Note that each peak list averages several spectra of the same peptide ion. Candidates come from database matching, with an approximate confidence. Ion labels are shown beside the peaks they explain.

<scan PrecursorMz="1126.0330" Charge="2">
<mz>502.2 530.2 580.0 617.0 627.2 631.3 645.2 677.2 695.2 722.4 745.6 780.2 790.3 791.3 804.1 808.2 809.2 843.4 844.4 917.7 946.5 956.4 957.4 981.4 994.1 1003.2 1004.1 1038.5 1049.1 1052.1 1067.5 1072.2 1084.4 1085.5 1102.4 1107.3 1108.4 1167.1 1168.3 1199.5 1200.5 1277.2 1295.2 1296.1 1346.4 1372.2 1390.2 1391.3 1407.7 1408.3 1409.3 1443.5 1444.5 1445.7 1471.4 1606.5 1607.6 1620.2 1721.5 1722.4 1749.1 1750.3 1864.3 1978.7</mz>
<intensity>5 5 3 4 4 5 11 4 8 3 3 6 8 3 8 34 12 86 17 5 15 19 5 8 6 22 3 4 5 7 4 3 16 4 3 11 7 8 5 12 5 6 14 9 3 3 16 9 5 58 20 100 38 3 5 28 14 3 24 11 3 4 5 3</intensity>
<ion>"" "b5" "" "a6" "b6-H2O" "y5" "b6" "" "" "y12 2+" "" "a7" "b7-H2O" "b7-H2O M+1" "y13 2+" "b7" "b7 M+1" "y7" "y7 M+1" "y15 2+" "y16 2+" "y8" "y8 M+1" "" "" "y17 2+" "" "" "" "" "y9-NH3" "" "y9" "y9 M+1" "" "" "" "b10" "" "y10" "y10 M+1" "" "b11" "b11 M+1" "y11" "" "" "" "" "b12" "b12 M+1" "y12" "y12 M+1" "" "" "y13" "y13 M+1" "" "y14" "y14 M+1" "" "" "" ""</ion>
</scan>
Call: MDIGIDYPFDQLPDEDIVR
Probability correct: 99%
Calculated monoisotopic mass: 2250.0515 Da; Matched intensity: 81%; Bond coverage: 12 of 18; From protein: Vacuolar transporter chaperone complex subunit 4 (vtc4, P78810); Organism: Schizosaccharomyces pombe

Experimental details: The sample material stems from Schizosaccharomyces pombe. Fragmentation: CID. Fragment masses are of low resolution, good to about 0.5 m/z.